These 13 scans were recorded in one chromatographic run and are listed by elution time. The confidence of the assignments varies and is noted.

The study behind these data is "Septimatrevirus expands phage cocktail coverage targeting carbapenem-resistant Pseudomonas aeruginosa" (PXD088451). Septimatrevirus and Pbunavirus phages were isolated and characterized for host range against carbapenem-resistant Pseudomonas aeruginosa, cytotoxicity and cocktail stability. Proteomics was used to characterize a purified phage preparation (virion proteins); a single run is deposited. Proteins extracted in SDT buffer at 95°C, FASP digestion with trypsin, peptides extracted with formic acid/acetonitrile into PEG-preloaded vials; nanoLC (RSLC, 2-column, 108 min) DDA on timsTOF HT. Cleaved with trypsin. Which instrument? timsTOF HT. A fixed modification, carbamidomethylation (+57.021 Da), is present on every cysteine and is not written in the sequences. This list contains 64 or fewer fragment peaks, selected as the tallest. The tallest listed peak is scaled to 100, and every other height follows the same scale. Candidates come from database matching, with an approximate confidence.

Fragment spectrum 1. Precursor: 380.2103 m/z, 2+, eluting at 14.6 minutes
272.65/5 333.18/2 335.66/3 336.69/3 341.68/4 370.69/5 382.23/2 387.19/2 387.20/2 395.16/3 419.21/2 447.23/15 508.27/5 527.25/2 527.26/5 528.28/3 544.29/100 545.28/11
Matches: {"SKPNTGR": "very strong"}
Cleavages seen: 5 of 6 | Precursor neutral mass: 758.406 Da
Interpreted peaks: 544.29 y5 | 447.23 y4 | 272.65 y5(2+) | 527.26 y5-17 | 336.69 y6(2+) | 528.28 b5 | 333.18 y3

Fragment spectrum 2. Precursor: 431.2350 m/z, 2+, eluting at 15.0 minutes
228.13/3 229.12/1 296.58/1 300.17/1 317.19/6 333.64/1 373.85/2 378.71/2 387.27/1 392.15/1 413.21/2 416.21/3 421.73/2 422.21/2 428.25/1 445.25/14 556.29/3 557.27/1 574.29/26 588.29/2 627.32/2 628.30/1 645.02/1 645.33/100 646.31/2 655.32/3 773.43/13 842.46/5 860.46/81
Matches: {"SKAEQAAR isolated at M+1": "very strong"}
Cleavages seen: 5 of 7 | Precursor neutral mass: 860.455 Da (M+1 peak)
Interpreted peaks: 645.33 y6 | 860.46 parent | 574.29 y5 | 445.25 y4 | 773.43 y7 | 317.19 y3 | 416.21 b4 | 556.29 y5-18 | 421.73 parent-18(2+) | 627.32 y6-18 | 300.17 y3-17 | 557.27 y5-17 | 628.30 y6-17

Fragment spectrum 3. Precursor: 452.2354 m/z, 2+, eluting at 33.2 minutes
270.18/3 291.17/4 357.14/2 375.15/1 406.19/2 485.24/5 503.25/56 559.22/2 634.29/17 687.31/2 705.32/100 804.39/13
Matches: {"VVAMPDGSK": "very strong"}
Cleavages seen: 6 of 8 | Precursor neutral mass: 902.456 Da
Interpreted peaks: 705.32 y7 | 503.25 y5 | 634.29 y6 | 804.39 y8 | 485.24 y5-18 | 291.17 y3 | 270.18 b3 | 406.19 y4 | 357.14 internal PDGS | 687.31 y7-18

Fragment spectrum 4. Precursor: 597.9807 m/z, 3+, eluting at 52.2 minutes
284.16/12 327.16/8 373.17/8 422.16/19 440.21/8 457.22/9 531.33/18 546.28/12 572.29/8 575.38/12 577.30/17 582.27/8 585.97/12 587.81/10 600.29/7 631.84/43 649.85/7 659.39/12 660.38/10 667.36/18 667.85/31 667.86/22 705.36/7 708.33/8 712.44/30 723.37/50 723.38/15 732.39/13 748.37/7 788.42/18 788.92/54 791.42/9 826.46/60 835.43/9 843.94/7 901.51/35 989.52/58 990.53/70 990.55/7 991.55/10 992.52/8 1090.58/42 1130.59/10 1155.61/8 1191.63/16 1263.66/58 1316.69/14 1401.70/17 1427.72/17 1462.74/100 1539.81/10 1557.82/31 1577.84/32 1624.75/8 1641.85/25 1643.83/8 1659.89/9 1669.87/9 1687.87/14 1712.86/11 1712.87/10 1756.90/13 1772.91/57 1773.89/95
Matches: {"NTLEAATTYNHTLITK isolated at M+1": "strong"}
Cleavages seen: 9 of 15 | Precursor neutral mass: 1790.920 Da (M+1 peak)
Interpreted peaks: 1462.74 y13 | 990.53 y8 13C | 989.52 y8 | 788.92 y14(2+) 13C | 723.37 y13-17(2+) | 631.84 y11(2+) | 1090.58 y9 | 1557.82 y14-18 | 712.44 y6 | 667.86 y12(2+) 13C | 788.42 y14(2+) | 667.36 y12(2+) | 1191.63 y10 | 1316.69 y12-17 | 575.38 y5 | 587.81 y10-17(2+) | 1659.89 y15-17 | 440.21 b4-18 | 373.17 internal EAAT | 600.29 b6

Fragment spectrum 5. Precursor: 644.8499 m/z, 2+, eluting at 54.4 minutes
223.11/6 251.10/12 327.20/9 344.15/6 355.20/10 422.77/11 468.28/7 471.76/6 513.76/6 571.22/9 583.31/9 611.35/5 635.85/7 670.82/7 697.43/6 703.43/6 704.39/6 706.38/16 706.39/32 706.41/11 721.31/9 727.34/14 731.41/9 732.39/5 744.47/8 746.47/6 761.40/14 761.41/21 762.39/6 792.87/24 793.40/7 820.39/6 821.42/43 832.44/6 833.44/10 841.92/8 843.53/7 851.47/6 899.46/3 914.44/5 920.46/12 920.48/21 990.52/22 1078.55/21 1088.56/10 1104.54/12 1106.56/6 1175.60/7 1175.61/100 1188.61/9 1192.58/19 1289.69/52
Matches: {"LPSAVN[+0.9840]GPIYTR": "strong"}
Cleavages seen: 5 of 11 | Precursor neutral mass: 1287.685 Da
Interpreted peaks: 1175.61 y11 | 821.42 y7 | 706.39 y6 | 1078.55 y10 | 920.48 y8 | 355.20 internal PSAV | 833.44 b9-17 | 583.31 b6 | 468.28 b5 | 635.85 parent-18(2+)

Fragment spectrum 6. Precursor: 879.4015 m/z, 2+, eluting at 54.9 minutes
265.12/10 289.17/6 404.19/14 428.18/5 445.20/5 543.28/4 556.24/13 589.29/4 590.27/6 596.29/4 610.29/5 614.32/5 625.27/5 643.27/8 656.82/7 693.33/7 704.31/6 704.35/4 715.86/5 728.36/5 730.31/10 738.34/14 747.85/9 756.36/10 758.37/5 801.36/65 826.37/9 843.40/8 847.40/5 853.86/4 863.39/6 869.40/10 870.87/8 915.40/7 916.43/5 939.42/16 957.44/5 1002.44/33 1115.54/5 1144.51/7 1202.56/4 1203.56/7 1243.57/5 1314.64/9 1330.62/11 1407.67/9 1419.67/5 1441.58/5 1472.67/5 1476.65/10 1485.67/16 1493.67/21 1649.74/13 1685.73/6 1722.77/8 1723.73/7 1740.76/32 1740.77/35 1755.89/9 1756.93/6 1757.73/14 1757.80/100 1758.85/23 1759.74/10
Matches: {"TYYQSLSNPNWN[+0.9840]NR": "weak", "TYYQSLSNPNWNN[+0.9840]R": "very weak", "TYYQSLSNPN[+0.9840]WNNR": "very weak"}
These differ only in where the modification sits.
Precursor neutral mass: 1756.788 Da
Interpreted peaks, taking the likeliest candidate: 1757.80 parent | 801.36 y6 | 1002.44 y8 | 1493.67 y12 | 939.42 b8-18 | 738.34 b6-18 | 404.19 y3 | 556.24 b4 | 1330.62 y11 | 756.36 b6 | 1476.65 y12-17 | 265.12 b2 | 826.37 b7-17 | 843.40 b7 | 643.27 b5 | 915.40 y7 | 590.27 y4 | 289.17 y2 | 704.31 y5 | 1115.54 y9 | 728.36 a6 | 957.44 b8 | 428.18 b3 | 625.27 b5-18 | 1202.56 y10

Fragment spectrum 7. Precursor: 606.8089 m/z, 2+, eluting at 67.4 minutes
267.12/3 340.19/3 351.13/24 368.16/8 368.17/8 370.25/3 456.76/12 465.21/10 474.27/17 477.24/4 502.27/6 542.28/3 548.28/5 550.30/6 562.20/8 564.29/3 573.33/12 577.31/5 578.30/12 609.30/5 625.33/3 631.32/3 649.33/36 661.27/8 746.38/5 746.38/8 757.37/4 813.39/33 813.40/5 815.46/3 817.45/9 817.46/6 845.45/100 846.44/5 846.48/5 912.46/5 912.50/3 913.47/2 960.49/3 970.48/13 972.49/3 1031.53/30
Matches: {"TPEHIAPVWY": "very strong"}
Cleavages seen: 6 of 9 | Precursor neutral mass: 1211.603 Da
Interpreted peaks: 845.45 b8 | 649.33 b6 | 1031.53 b9 | 578.30 b5 | 465.21 b4 | 746.38 b7 | 368.16 y2 | 550.30 a5 | 564.29 y4 | 631.32 b6-18

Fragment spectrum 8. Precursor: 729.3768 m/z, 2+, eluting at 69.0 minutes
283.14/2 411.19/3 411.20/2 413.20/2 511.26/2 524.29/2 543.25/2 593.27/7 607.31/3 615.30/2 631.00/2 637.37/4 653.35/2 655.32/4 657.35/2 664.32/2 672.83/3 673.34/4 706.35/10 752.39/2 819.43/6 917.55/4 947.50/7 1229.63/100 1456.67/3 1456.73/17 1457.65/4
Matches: {"IDPGQQIIAEW[+31.9898]R": "strong"}
Cleavages seen: 6 of 11 | Precursor neutral mass: 1456.739 Da
Interpreted peaks: 1229.63 y10 | 706.35 y5 | 947.50 y7 | 593.27 y4 | 819.43 y6 | 637.37 internal PGQQII | 672.83 y11(2+) | 511.26 b5 | 752.39 b7 | 664.32 y11-17(2+) | 524.29 internal PGQQI | 411.20 internal PGQQ | 283.14 internal PGQ

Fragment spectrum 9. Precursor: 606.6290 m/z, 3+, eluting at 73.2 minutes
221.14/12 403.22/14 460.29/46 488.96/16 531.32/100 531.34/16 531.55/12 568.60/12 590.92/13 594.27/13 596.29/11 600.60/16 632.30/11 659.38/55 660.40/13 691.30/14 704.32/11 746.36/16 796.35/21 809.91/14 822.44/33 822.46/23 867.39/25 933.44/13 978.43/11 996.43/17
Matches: {"YLDGAEFAEYQALATR": "strong"}
Cleavages seen: 5 of 15 | Precursor neutral mass: 1816.865 Da
Interpreted peaks: 531.32 y5 | 659.38 y6 | 822.44 y7 | 867.39 b8 | 796.35 b7 | 996.43 b9

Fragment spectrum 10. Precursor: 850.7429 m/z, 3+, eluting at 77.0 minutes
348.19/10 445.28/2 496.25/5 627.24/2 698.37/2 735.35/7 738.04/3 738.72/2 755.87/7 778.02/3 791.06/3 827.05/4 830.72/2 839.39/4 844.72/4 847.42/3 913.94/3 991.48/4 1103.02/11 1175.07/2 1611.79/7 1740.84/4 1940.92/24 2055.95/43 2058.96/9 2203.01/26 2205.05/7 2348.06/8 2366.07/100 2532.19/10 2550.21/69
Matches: {"AIYFDNSQTGWYLGMDKDGQLK": "strong"}
Cleavages seen: 10 of 21 | Precursor neutral mass: 2549.207 Da
Interpreted peaks: 2366.07 y20 | 2550.21 parent | 2055.95 y18 | 2203.01 y19 | 1940.92 y17 | 348.19 b3 | 2348.06 y20-18 | 755.87 y13(2+) | 1611.79 y14 | 496.25 y9(2+) | 827.05 y21(3+) | 991.48 y9 | 844.72 parent-18(3+) | 913.94 y16(2+) | 445.28 y4

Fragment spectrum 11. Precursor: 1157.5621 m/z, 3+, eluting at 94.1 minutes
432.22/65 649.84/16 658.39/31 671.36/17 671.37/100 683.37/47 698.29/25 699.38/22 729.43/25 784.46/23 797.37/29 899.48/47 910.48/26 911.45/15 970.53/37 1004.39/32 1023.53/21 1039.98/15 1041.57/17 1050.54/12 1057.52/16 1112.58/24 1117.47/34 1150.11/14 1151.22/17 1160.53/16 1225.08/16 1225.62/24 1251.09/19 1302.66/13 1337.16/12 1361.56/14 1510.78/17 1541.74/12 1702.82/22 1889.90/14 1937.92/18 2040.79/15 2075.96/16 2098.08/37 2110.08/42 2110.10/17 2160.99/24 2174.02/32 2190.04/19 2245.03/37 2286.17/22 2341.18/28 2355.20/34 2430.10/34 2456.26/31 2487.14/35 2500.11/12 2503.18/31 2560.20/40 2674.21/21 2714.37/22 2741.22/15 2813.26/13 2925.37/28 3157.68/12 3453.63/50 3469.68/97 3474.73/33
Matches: {"DEQPDLVLLQEIDDGSSATDDQDQLALIQER isolated at M+1": "strong"}
Cleavages seen: 11 of 30 | Precursor neutral mass: 3469.664 Da (M+1 peak)
Interpreted peaks: 432.22 y3 | 2560.20 y23 | 2430.10 y22-17 | 658.39 y5 | 797.37 b7 | 2925.37 b27 | 698.29 b6 | 729.43 y6 | 1702.82 y15 | 1023.53 b9 | 2190.04 y20 | 1151.22 parent-18(3+) | 2741.22 b25 | 1337.16 y24(2+) | 2500.11 b23

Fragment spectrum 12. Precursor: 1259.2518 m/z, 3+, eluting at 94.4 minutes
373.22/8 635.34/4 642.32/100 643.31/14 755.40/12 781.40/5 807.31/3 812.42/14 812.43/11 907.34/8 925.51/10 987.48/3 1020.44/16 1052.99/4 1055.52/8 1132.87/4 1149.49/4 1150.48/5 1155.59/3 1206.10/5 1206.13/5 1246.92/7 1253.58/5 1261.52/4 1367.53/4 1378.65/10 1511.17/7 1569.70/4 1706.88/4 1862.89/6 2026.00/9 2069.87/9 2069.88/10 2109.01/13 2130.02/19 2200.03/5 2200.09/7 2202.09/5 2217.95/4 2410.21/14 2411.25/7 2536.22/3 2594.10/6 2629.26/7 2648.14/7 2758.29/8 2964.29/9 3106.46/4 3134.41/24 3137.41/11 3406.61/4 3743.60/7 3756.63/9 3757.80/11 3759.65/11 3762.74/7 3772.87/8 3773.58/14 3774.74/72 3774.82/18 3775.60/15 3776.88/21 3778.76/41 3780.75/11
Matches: {"IDEN[-17.0265]GYMTIEGCPISSYGVFQYSAGQLGLPGDPTR": "very weak"}
Precursor neutral mass: 3774.734 Da
Interpreted peaks: 642.32 y6 | 3134.41 b29 | 1020.44 b9 | 812.42 y8 | 2410.21 y23 | 755.40 y7 | 925.51 y9 | 2069.88 b19 | 1378.65 y26(2+) | 2964.29 b27 | 2026.00 y19 | 373.22 y3 | 907.34 b8 | 2200.09 y21 | 2648.14 b24-18 | 1253.58 parent-17(3+) | 1706.88 y16 | 1149.49 b10

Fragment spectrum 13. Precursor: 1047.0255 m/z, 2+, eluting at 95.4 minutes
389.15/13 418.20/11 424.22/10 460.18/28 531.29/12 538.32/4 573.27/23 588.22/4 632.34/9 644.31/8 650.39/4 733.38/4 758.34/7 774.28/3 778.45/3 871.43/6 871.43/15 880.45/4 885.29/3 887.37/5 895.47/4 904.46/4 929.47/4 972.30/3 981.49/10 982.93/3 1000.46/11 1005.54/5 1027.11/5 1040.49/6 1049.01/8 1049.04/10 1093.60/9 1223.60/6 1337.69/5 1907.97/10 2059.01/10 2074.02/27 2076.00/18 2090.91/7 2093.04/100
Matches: {"NATDN[+0.9840]AGELISDLQLIYNK": "moderate", "N[+0.9840]ATDNAGELISDLQLIYNK": "very weak"}
These differ only in where the modification sits.
Precursor neutral mass: 2092.036 Da
Interpreted peaks, taking the likeliest candidate: 2093.04 parent | 1000.46 b10 | 424.22 y3 | 981.49 y18-17(2+) | 1907.97 y17 | 1093.60 y9 | 887.37 b9 | 588.22 b6 | 650.39 y5 | 778.45 y6